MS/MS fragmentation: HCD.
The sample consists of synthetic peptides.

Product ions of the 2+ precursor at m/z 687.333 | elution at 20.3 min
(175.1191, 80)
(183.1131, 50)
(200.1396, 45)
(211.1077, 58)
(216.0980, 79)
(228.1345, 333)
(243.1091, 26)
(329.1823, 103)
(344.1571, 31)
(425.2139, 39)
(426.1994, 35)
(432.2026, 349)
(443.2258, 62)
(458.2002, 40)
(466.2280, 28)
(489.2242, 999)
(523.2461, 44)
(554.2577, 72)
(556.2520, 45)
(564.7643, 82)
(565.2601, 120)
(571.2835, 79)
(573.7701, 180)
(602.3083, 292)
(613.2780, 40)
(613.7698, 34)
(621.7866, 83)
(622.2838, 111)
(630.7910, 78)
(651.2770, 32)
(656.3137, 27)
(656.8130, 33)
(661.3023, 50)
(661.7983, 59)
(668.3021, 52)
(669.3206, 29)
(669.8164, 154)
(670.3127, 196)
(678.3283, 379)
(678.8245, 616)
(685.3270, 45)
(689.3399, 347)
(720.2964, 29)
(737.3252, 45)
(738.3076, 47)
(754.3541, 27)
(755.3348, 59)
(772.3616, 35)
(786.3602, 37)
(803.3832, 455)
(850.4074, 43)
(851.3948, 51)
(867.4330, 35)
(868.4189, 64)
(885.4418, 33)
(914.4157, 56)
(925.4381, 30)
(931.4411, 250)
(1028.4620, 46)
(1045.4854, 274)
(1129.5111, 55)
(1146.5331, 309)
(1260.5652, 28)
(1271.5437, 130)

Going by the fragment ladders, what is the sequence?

In neutral form, the 2+ precursor at m/z 687.333 has a mass of 1372.651 Da.

In the y series, reading runs from the C-terminus and begins at water plus a proton (19.018):
y1 175.1191: +156.1013 = R
y3 432.2026: +257.0835 = a mass that would fit C(+57.02) + P, or E + Q
y4 489.2242: +57.0216 = G
y5 602.3083: +113.0841 = L/I
y6 689.3399: +87.0316 = S
y7 803.3832: +114.0433 = N
y8 931.4411: +128.0579 = Q
y9 1045.4854: +114.0443 = N
y10 1146.5331: +101.0477 = T
y11 1260.5652: +114.0321 = N
Step from the final y ion to the whole peptide (MH+): 113.09 = L/I

b series, read from the N-terminus, beginning at a proton (1.007):
b2 228.1345: +227.1272 = a mass that would fit A + R, or L/I + N, or Q + V
b3 329.1823: +101.0478 = T
b4 443.2258: +114.0435 = N
b5 571.2835: +128.0577 = Q
b6 685.3270: +114.0435 = N
b7 772.3616: +87.0346 = S
b8 885.4418: +113.0802 = L/I

These singly charged ions give only part of the sequence: LNTNQNSLG{257.0835}R. L stands for leucine or isoleucine, which have the same mass.

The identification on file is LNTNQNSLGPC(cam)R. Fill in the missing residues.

257.0835 = PC(cam) (calculated 257.083)
Its calculated mass is 1372.652 Da, and the precursor gives 1372.651.

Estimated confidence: 0.99
Annotation:
ion	m/z
y4	489.2242
prec-NH3 2+	678.8245
y7	803.3832
prec-H2O 2+	678.3283
y3	432.2026
y6	689.3399
b2	228.1345
y10	1146.5331
y5	602.3083
y9	1045.4854
y8	931.4411
y10 2+	573.7701
y10-NH3 2+	565.2601
y11-NH3 2+	622.2838
b3	329.1823
y11-H2O 2+	621.7866
y10-H2O 2+	564.7643
y1	175.1191
int(NT)	216.0980
b5	571.2835
y11 2+	630.7910
b5-NH3	554.2577
b8-NH3	868.4189
b4	443.2258
b7-NH3	755.3348
b2-NH3	211.1077
y8-NH3	914.4157
y10-NH3	1129.5111
b6-NH3	668.3021
y9-NH3	1028.4620
b6	685.3270
a2	200.1396
y9 2+	523.2461
int(NTNQ)	458.2002
b4-H2O	425.2139
y7-NH3	786.3602
b4-NH3	426.1994
b8-H2O	867.4330
b7	772.3616
b8	885.4418
int(TNQ)	344.1571
b9-NH3	925.4381
y8 2+	466.2280
y11	1260.5652
b7-H2O	754.3541
int(NQ)	243.1091